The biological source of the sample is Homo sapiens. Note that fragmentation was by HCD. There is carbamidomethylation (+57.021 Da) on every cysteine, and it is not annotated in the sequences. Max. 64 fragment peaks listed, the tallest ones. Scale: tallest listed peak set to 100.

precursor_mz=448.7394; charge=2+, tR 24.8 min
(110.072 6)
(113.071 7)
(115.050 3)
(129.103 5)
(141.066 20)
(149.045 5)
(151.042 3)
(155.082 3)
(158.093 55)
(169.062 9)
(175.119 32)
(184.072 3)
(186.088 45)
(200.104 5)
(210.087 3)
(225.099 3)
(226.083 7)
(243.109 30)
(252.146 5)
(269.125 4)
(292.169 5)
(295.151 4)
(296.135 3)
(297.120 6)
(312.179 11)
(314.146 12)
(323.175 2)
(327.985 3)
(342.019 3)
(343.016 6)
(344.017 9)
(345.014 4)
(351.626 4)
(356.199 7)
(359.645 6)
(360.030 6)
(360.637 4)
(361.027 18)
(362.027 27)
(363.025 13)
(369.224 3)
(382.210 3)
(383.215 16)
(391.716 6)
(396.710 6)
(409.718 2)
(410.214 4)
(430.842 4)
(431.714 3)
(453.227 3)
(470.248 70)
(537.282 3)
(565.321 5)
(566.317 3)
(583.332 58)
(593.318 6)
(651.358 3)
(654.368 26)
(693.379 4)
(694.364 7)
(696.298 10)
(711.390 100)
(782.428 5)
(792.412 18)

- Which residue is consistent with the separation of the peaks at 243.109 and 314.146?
  The spacing comes out at 71.037. That corresponds to alanine (A), residue mass 71.037.

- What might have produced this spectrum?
  NAGALSAHR
How sure: almost certain, 99%

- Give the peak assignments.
  immonium H: 110.072
a2: 158.093
b2-NH3: 169.062
y1: 175.119
b2: 186.088
int(AGA): 200.104
b3-H2O: 225.099
b3-NH3: 226.083
b3: 243.109
y5++: 292.169
y2-NH3: 295.151
b4-H2O: 296.135
b4-NH3: 297.120
y2: 312.179
b4: 314.146
y7++: 356.199
y3: 383.215
y8++: 391.716
y4: 470.248
y5-H2O: 565.321
y5: 583.332
y6: 654.368
y7-H2O: 693.379
y7-NH3: 694.364
y7: 711.390
y8: 782.428

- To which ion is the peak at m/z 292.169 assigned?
  Ion: y5++. m/z: 292.169. Corresponds to the last 5 residues (LSAHR), charge 2+.

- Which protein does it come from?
  Actin-related protein 6 (ACTR6, Q9GZN1), residues 126 to 134.

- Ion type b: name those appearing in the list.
  b2, b3 and b4.